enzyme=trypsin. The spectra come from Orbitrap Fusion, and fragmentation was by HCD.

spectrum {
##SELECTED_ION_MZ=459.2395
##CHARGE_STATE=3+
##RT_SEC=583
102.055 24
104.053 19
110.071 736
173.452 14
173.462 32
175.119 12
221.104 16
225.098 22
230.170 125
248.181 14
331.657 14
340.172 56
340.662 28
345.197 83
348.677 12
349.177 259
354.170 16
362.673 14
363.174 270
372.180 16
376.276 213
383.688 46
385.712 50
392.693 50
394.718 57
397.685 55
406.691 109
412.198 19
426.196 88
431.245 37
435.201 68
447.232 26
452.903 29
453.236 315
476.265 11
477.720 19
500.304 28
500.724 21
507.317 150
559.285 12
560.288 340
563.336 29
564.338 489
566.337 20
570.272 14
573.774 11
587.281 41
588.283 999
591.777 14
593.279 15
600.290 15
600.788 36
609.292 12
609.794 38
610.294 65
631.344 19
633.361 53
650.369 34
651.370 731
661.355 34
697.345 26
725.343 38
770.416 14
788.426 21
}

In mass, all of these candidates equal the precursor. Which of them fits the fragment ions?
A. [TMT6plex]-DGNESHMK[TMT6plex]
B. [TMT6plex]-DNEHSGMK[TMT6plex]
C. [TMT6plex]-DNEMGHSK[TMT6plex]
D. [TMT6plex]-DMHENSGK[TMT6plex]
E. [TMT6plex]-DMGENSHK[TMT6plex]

Answer: B
b and y ion matches: 5 for A, 13 for B, 6 for C, 3 for D and 3 for E.

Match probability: 99%
Ions assigned:
376.28: y1
507.32: y2
564.34: y3
651.37: y4
788.43: y5
394.72: y5(2+)
345.20: b1
588.28: b3
725.34: b4
363.17: b4(2+)
406.69: b5(2+)
435.20: b6(2+)
500.72: b7(2+)
633.36: y4-18
770.42: y5-18
385.71: y5-18(2+)
570.27: b3-18
354.17: b4-18(2+)
397.69: b5-18(2+)
426.20: b6-18(2+)
431.25: a2
560.29: a3
697.35: a4
453.24: prec-18(3+)
225.10: internal HS
102.06: immonium E
104.05: immonium M
110.07: immonium H
230.17: tag ion